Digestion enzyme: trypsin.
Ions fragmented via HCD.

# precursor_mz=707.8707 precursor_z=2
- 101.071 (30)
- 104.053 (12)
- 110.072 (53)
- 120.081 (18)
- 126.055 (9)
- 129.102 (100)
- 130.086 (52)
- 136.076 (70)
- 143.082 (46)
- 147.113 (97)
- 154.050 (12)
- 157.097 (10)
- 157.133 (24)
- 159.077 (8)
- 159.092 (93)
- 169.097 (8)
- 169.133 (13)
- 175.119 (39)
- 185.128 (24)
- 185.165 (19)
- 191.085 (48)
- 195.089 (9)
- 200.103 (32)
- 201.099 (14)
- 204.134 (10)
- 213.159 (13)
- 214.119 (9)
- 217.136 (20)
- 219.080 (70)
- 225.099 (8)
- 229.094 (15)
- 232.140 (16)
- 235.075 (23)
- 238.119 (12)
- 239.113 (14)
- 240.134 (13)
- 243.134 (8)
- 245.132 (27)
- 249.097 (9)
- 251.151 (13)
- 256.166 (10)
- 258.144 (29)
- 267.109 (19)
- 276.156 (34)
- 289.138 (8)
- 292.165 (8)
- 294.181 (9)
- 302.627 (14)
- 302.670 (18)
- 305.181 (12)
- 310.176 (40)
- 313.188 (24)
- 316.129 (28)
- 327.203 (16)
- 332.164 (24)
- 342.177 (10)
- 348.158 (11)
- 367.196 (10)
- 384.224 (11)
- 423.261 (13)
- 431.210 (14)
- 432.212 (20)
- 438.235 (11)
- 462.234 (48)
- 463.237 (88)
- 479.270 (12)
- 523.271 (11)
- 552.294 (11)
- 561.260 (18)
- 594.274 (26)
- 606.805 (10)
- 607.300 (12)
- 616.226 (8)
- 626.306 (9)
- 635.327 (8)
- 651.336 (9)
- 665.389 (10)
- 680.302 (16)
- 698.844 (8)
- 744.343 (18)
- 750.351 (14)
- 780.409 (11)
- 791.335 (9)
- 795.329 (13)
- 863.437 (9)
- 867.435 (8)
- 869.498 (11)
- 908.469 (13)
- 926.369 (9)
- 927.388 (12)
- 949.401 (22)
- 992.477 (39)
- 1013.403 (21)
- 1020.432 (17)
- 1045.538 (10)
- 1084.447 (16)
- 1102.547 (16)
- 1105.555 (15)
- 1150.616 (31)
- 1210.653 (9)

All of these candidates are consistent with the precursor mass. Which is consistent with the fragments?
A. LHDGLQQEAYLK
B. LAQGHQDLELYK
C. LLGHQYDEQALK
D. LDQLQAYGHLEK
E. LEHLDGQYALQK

LAQGHQDLELYK, candidate B. Per candidate, the matched b and y ions number 5 for A, 18 for B, 2 for C, 3 for D and 3 for E.

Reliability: 0.99
Assignments: Q immonium at 101.071; H immonium at 110.072; y1-H2O at 129.102; y1-NH3 at 130.086; Y immonium at 136.076; y1 at 147.113; a2 at 157.133; b2 at 185.128; y2-H2O at 292.165; y2 at 310.176; b3 at 313.188; y3 at 423.261; y8^2 at 523.271; y4 at 552.294; y10-H2O^2 at 606.805; y10-NH3^2 at 607.300; b11-NH3^2 at 626.306; b6 at 635.327; y11^2 at 651.336; y5 at 665.389; b7 at 750.351; y6 at 780.409; b8 at 863.437; y7 at 908.469; b9 at 992.477; y8 at 1045.538; y9 at 1102.547; b10 at 1105.555